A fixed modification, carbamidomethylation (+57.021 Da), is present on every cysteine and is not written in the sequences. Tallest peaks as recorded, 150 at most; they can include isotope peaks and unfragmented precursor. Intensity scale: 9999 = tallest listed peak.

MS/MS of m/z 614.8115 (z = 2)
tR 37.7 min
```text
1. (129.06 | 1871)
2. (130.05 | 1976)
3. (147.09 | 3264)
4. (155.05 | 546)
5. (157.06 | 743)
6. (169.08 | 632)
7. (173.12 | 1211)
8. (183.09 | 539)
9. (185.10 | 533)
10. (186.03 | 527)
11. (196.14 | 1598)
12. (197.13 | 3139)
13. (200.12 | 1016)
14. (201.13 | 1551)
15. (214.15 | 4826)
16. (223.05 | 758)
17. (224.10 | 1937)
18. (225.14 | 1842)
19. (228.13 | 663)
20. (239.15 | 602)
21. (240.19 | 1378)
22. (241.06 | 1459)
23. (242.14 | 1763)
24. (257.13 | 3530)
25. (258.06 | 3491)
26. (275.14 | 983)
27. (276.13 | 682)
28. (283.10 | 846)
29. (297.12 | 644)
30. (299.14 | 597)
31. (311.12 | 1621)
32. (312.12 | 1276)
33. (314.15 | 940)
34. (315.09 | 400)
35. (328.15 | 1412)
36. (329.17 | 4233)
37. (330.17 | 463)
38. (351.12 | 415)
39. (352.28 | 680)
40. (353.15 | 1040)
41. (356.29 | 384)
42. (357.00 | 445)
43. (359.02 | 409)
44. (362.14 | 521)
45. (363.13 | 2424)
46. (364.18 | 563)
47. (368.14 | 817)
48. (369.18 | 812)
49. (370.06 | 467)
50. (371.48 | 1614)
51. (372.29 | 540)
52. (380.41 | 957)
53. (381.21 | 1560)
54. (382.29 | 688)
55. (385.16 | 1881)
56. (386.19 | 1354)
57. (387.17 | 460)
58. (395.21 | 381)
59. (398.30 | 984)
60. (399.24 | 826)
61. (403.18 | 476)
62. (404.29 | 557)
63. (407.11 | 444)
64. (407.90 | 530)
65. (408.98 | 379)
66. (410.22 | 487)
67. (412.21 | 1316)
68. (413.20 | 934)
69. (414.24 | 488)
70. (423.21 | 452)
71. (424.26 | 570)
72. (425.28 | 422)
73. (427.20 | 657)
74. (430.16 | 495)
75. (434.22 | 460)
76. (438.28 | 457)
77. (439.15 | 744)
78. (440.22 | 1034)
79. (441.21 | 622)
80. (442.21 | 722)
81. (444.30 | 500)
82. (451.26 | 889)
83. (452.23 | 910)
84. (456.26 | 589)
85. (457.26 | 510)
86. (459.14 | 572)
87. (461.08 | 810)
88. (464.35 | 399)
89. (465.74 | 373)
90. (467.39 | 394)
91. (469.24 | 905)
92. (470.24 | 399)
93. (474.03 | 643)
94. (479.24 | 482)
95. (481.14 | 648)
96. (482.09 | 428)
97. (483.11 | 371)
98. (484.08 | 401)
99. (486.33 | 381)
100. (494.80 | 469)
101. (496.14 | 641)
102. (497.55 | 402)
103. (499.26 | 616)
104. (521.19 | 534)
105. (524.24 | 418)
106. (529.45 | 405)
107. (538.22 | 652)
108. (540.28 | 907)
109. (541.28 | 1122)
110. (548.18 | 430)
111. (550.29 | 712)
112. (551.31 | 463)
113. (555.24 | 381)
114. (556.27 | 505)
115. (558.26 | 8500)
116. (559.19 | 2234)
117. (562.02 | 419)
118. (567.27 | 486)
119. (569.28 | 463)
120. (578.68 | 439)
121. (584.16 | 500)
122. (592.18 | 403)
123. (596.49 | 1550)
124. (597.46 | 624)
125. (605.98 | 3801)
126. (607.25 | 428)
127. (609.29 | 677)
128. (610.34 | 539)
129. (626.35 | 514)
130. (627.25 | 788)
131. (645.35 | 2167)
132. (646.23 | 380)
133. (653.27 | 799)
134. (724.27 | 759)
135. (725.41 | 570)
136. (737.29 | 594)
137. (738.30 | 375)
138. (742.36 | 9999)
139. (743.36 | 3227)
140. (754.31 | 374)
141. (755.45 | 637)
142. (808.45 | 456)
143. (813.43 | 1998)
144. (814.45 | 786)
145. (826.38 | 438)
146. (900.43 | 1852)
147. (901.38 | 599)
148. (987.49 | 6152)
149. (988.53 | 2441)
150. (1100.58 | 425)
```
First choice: QLSSAPSPGQEK - 0.99
Chemical formula: C51H85N15O20 | Precursor mass error: -0.9 ppm | Share of listed intensity explained: 45% | Source protein: AB hydrolase-1 domain-containing protein (LOC101256939, A0A3Q7JP92) | Protein's organism: Solanum lycopersicum | Precursor neutral mass: 1227.608 Da | Residues whose order the peaks leave open: none
Matched peaks:
ion	m/z
y1-H2O+	129.06
y1-NH3+	130.05
y1+	147.09
a2+	214.15
b2-H2O+	224.10
b2+	242.14
y2+	276.13
b3-H2O+	311.12
b3+	329.17
y8-H2O++ or b4-H2O+	398.30
y3+	404.29
y4+	461.08
b5-H2O+	469.24
y5-H2O+	540.28
y5-NH3+	541.28
y5+	558.26
y5+ isotope	559.19
b6-NH3+	567.27
prec-H2O++	605.98
y6+	645.35
y6+ isotope	646.23
b7-H2O+	653.27
y7+	742.36
y7+ isotope	743.36
b9-NH3+	808.45
y8+	813.43
y8+ isotope	814.45
y9+	900.43
y9+ isotope	901.38
y10+	987.49
y10+ isotope	988.53
y11+	1100.58

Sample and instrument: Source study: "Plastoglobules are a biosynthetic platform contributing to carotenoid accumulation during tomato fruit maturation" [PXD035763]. The sample was obtained from Solanum lycopersicum. Sample conditions: strain: Micro-Tom; material: fruit plastoglobules. Proteins were digested with trypsin. Instrument for these spectra: Orbitrap Exploris 480. Fragment masses are of low resolution, good to about 0.5 m/z.